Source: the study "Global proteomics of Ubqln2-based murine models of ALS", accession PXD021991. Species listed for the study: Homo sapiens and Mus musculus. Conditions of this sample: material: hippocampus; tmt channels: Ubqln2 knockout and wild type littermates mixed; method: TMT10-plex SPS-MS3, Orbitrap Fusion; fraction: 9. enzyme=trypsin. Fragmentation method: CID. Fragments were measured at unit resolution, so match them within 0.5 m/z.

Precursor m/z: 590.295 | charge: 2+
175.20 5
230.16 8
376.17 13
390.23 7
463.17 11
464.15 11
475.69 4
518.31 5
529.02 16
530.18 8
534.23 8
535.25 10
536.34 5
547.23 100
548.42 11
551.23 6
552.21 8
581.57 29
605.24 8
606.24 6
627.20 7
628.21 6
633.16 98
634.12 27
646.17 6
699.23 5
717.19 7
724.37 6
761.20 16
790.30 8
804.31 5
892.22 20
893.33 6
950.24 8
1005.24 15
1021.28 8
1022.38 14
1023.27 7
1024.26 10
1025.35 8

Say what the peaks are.
ion	m/z
y1 +R	175.20
y4 +QML	547.23
y6 +QD	790.30
b1 +[TMT6plex]-C[Carbamidomethyl]	390.23
b2 +Q	518.31
b3 +D	633.16
b4 +Q	761.20
b5 +M	892.22
b6 +L	1005.24
a3	605.24
y4 iso1	548.42
b3 iso1	634.12
b5 iso1	893.33

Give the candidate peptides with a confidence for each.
{"[TMT6plex]-C[Carbamidomethyl]QDQMLR": "confident, 98%"}

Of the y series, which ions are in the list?
y1, y4 and y6.